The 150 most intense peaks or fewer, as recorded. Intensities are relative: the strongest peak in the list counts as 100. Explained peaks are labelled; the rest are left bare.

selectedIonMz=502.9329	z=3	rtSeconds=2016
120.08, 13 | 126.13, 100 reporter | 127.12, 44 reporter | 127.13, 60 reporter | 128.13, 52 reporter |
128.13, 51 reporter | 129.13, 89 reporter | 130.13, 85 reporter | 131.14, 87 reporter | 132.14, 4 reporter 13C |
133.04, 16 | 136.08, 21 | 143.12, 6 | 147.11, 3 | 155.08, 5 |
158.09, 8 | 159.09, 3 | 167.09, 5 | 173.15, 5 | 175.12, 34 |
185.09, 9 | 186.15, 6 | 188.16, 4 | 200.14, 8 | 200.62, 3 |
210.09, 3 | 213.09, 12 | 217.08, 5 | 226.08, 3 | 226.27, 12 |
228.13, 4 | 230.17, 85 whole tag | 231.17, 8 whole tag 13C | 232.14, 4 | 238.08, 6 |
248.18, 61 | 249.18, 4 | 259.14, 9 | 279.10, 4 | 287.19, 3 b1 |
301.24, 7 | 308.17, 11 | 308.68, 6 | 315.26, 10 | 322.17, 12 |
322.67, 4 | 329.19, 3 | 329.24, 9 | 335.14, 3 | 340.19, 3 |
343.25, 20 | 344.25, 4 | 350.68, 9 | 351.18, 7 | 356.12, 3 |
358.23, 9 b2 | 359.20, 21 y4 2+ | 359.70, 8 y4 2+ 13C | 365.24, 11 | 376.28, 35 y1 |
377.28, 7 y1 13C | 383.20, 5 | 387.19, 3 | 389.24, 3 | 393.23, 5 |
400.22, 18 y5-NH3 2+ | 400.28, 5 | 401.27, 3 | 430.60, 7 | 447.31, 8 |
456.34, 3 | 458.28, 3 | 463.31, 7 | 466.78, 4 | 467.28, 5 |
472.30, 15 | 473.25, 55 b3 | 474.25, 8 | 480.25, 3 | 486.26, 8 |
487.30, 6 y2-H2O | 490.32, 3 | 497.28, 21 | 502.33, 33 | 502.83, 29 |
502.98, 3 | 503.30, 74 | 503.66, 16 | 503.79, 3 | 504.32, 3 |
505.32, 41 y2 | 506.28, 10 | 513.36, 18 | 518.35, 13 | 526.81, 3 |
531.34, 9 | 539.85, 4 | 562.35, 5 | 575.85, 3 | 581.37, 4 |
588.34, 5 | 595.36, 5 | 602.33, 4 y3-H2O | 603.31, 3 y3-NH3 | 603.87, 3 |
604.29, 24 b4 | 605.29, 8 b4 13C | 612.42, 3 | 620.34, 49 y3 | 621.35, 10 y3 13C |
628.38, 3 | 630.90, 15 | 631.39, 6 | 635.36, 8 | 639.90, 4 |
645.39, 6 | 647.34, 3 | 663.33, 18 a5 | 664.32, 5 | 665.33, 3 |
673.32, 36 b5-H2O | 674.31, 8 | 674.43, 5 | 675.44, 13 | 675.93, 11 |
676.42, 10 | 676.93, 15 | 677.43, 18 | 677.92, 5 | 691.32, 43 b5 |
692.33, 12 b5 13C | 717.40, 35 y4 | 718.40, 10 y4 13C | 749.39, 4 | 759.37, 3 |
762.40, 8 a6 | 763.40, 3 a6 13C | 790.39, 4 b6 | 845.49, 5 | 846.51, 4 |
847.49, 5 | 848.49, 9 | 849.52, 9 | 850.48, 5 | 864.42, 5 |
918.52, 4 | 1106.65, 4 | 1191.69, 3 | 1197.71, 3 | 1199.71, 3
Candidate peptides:
- [TMT6plex]-GADMSVPDEK[TMT6plex]	secure, 99%
Modifications: a TMT 6/10/11-plex tag on the N-terminus and a TMT 6/10/11-plex tag on K10
Molecular formula: C58[13C]8H109N13[15N]2O22S
Calculated monoisotopic mass: 1505.7801 Da
Precursor mass error: -2.2 ppm
Backbone bonds with an ion: 9 of 9
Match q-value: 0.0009
Source protein: Rabankyrin-5 (ANKFY1, Q9P2R3)
Position in protein: 678-687
Taxon: Homo sapiens
Order not fixed by the main ion series: none

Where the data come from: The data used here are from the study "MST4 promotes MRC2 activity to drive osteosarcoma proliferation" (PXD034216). Biological source: Homo sapiens. Experimental condition: strain: SaOS-2; material: osteosarcoma cells; tmt mix: MST4 overexpression and empty vector control, three replicates each. Enzymatic digestion was performed using trypsin. How were the spectra acquired? On Orbitrap Fusion, using HCD.